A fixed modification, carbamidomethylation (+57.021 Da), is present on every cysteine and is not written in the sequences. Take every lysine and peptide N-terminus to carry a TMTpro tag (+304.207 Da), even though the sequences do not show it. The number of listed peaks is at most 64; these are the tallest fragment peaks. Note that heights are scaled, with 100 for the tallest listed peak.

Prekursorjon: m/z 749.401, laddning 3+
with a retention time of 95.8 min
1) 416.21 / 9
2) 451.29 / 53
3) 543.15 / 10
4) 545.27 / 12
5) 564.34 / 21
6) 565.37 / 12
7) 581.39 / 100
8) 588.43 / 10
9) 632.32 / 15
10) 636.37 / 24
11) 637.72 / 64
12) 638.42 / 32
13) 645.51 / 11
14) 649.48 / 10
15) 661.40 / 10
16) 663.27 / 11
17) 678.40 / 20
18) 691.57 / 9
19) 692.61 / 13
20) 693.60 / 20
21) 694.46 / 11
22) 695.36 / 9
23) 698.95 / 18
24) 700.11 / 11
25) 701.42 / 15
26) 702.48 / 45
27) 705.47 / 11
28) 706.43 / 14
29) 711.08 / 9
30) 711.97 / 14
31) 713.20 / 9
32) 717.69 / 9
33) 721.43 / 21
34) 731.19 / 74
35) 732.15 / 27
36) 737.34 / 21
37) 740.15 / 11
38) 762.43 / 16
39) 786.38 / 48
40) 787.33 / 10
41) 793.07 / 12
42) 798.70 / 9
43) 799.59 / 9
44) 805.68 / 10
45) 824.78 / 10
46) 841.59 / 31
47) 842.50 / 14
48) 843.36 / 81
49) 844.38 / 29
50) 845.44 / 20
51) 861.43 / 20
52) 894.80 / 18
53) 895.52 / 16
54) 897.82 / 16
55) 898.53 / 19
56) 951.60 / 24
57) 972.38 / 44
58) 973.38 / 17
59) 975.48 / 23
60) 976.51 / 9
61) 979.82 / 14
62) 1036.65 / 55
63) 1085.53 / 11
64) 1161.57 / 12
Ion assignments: 416.21 = y3 +QLR | 545.27 = y4 +E | 632.32 = y5 +S | 786.38 = y7 +PG | 843.36 = y8 +G | 972.38 = y9 +E | 1085.53 = y10 +L | 543.15 = y10²⁺ | 636.37 = y11²⁺ +W | 663.27 = b3 +VMQ | 762.43 = b4 +V | 861.43 = b5 +V | 975.48 = b6 +N | 1161.57 = b7 +W | 581.39 = b7²⁺ | 637.72 = b8²⁺ +L | 702.48 = b9²⁺ +E | 731.19 = b10²⁺ +G | 1036.65 = b16²⁺ | 787.33 = y7+i | 973.38 = y9+i | 976.51 = b6+i
Best match: VMQVVNWLEGPGSEQLR
Probability: 0.99
Elemental formula: C93[13C]7H161N25[15N]2O29S | Calculated mass: 2245.1850 Da | Matched intensity: 51% | Bonds covered: 12 of 16 | Protein match: SEC14 domain and spectrin repeat-containing protein 1 (SESTD1, Q86VW0) | Order taken from the database: V1-Q3, P11-G12, Q15-L16

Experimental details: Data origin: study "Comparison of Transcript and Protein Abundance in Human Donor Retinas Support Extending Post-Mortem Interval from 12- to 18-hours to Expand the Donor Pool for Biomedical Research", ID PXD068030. Organism(s): Homo sapiens. The sample was digested using trypsin. The peptide ions were fragmented by CID; the mass spectrometer was Orbitrap Eclipse. Low-resolution MS/MS; allow 0.5 m/z on fragment masses.